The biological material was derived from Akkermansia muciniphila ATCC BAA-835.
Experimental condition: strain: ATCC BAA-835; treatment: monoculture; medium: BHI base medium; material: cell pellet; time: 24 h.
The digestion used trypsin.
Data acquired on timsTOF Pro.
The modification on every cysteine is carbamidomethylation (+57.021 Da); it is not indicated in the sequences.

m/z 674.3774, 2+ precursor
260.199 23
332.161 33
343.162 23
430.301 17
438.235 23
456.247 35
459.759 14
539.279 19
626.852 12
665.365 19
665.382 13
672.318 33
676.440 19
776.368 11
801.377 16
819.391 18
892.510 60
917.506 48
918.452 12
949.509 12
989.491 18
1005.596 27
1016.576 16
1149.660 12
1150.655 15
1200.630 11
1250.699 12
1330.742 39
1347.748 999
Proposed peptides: {"PTGSLTDFVAVLK": "99%"}
Chemical formula: C62H102N14O19
Calculated monoisotopic mass: 1346.7446 Da
From protein: Glyceraldehyde-3-phosphate dehydrogenase (Amuc_1417, B2UKW7)
Protein positions: 236-248
Order not shown by the fragments: G3-S4, T6-D7, L12-K13
Marked peaks: 260.199 y2 | 343.162 b4 | 430.301 y4 | 438.235 b5-18 | 456.247 b5 | 539.279 b6-18 | 665.382 p-18^2 | 672.318 b7 | 676.440 y6 | 801.377 b8-18 | 819.391 b8 | 892.510 y8 | 918.452 b9 | 989.491 b10 | 1005.596 y9 | 1149.660 y11 | 1150.655 y11 M+1 | 1250.699 y12 | 1347.748 p